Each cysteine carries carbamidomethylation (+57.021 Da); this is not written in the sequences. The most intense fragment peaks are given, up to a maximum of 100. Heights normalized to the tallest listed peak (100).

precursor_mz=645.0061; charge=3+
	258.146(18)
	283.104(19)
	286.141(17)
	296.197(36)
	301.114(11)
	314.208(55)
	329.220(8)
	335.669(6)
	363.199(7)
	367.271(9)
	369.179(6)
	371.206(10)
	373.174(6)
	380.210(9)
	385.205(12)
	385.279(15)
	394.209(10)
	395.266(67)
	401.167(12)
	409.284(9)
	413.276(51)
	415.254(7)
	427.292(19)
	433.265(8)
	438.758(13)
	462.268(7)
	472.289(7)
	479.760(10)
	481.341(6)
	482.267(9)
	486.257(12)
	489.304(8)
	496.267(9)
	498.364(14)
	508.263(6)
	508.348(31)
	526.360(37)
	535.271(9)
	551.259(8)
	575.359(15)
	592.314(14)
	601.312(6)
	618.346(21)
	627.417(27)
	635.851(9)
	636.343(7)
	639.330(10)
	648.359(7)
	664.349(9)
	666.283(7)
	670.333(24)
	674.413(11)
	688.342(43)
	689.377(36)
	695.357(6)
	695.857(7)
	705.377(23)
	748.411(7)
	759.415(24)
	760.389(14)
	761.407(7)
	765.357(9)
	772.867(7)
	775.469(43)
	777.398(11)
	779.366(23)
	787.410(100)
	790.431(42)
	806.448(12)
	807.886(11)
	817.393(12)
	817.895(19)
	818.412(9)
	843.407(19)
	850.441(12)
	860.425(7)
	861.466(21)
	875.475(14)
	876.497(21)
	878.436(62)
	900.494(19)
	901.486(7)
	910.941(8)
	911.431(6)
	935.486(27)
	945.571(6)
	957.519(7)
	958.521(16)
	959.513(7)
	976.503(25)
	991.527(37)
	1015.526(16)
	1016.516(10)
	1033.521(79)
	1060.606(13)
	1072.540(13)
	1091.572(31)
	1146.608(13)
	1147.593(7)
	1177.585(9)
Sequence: ERAPFSVLGDATAEQTLK (99%)
Explained intensity: 31%
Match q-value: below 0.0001
Stretches of unproven order: E1-F5, Q15-K18
Peak labels:
  286.14 int. LGD
  335.67 b6-H2O^2+
  373.17 int. ATAE
  385.21 b7-H2O^2+
  394.21 b7^2+
  489.30 y4
  508.26 y10-H2O^2+
  601.31 b5
  618.35 y5
  639.33 prec-NH3^3+
  670.33 b6-H2O
  688.34 b6
  689.38 y6
  759.42 a7
  787.41 b7
  790.43 y7
  861.47 y8
  900.49 b8
  957.52 b9
  976.50 y9
  1033.52 y10
  1072.54 b10
  1146.61 y11

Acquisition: The sample under study is from Myxococcus xanthus DK 1622. The study asks how the phosphorylated single-domain response regulator EpsW activates exopolysaccharide biosynthesis in Myxococcus xanthus. It compares whole-cell proteomes of an epsW deletion mutant and wild type, and uses MiniTurbo proximity labelling (mTurbo-EpsW versus an sfGFP-mTurbo control) in wild type, difE and difD difG mutant backgrounds to find EpsW interaction partners. Recorded for this sample: strain: DK1622 background; material: cells. Enzymatic digestion was performed using trypsin. For these measurements the instrument was Orbitrap Exploris 480 and fragmentation was done by HCD.